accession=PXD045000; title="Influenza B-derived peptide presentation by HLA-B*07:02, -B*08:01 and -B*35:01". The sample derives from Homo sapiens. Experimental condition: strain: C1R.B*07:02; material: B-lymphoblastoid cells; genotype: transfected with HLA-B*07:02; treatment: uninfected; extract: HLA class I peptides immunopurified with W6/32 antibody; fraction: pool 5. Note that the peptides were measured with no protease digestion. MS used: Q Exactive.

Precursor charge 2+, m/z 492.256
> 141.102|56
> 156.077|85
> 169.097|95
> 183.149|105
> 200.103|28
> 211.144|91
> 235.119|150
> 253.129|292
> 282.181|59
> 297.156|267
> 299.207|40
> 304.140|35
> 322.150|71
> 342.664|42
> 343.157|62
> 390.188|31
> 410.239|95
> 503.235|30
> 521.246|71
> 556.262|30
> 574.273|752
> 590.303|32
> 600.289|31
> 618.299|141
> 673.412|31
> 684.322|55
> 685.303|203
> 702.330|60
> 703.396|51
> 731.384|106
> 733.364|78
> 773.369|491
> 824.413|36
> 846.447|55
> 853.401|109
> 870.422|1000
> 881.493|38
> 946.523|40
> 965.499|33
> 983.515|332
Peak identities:
| m/z | ion |
|---|---|
| 141.10 | internal PA-28 |
| 156.08 | y1 |
| 169.10 | internal PA |
| 183.15 | a2 |
| 200.10 | internal AQ |
| 211.14 | b2 |
| 235.12 | y2-18 |
| 253.13 | y2 |
| 282.18 | b3 |
| 297.16 | internal PAQ |
| 304.14 | internal PSH-18 |
| 322.15 | internal PSH |
| 342.66 | y6-18(2+) |
| 343.16 | y6-17(2+) |
| 390.19 | y3 |
| 410.24 | b4 |
| 556.26 | y5-18 |
| 574.27 | y5 |
| 618.30 | internal PAQPSH |
| 684.32 | y6-18 |
| 685.30 | y6-17 |
| 702.33 | y6 |
| 731.38 | b7 |
| 773.37 | y7 |
| 853.40 | y8-17 |
| 870.42 | y8 |
Ranked matches:
1. LPAQPSHPH	99%
Molecular formula: C44H66N14O12; Matched intensity: 83%; Backbone bonds with an ion: 7 of 8; Taxon: Homo sapiens; Observed mass: 982.497 Da; Order not shown by the fragments: P5-S6